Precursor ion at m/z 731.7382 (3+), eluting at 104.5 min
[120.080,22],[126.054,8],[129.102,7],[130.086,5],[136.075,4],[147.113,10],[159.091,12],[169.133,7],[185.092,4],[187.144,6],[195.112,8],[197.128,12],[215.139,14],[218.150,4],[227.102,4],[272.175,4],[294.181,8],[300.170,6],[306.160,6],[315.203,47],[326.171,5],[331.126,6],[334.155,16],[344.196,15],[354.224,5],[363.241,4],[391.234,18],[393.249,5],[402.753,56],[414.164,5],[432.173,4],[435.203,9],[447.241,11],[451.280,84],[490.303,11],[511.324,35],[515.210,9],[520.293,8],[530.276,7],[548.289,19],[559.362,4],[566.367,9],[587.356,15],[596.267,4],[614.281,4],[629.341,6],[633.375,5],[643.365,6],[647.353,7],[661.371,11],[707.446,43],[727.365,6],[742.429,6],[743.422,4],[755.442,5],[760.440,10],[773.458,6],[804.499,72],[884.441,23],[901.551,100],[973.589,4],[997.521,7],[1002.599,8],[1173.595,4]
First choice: LTFWLVGGTDTTPPPVPVPAK, 0.99
Chemical formula: C105H161N23O28 | Monoisotopic mass: 2192.1881 Da | Error: +2.1 ppm | Intensity explained: 84% | Taxon: Toxoplasma gondii
Fragment ions: 120.08 -> Imm-F, 129.10 -> y1-H2O, 130.09 -> y1-NH3, 147.11 -> y1, 159.09 -> Imm-W, 187.14 -> a2, 195.11 -> internal PP, 197.13 -> b2-H2O, 215.14 -> b2, 218.15 -> y2, 272.18 -> internal WL-CO, 294.18 -> internal PPV, 300.17 -> internal WL, 306.16 -> internal FW-CO, 315.20 -> y3, 331.13 -> internal GGTD, 334.16 -> internal FW, 344.20 -> b3-H2O, 354.22 -> y7++, 391.23 -> internal PPPV, 393.25 -> internal PVPV, 402.75 -> y8++, 435.20 -> internal TFW, 447.24 -> internal FWL, 451.28 -> y9++, 490.30 -> internal PPVPV, 511.32 -> y5, 520.29 -> a4, 530.28 -> b4-H2O, 548.29 -> b4, 587.36 -> internal PPPVPV, 633.38 -> a5, 643.37 -> b5-H2O, 661.37 -> b5, 707.45 -> y7, 742.43 -> b6-H2O, 760.44 -> b6, 804.50 -> y8, 901.55 -> y9, 1002.60 -> y10, 1173.60 -> b11-H2O

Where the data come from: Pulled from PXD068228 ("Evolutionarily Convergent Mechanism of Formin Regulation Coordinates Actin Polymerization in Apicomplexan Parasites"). The sample comes from Toxoplasma gondii ME49. Experimental condition: strain: ME49; extract: in-gel tryptic digest. Cleavage enzyme: trypsin. Data acquired on Orbitrap Eclipse.